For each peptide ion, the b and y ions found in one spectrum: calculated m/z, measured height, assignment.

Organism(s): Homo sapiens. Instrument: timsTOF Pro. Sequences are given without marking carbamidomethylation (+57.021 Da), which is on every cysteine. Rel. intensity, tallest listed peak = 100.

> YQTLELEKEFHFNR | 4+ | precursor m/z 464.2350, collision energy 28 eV
<peaks>
573.2892: 100 y4
292.1292: 73 b2
287.1483: 73 y4²⁺
674.8359: 61 y10²⁺
489.2512: 59 y7²⁺
436.2303: 53 y3
849.4002: 53 y6
610.3146: 51 y9²⁺
720.3576: 49 y5
506.2609: 45 b4
977.4952: 41 y7
1219.6218: 38 y9
393.1768: 27 b3
553.7725: 11 y8²⁺
</peaks>

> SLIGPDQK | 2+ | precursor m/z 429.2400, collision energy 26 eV
<peaks>
544.2726: 100 y5
487.2511: 85 y4
657.3566: 74 y6
275.1714: 57 y2
390.1983: 46 y3
</peaks>

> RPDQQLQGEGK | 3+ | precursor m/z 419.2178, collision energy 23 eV
<peaks>
631.3409: 100 y6
390.1983: 92 y4
369.1881: 90 b3
625.3052: 66 b5
518.2569: 51 y5
497.2467: 48 b4
333.1768: 29 y3
759.3995: 29 y7
254.1611: 26 b2
738.3893: 10 b6
</peaks>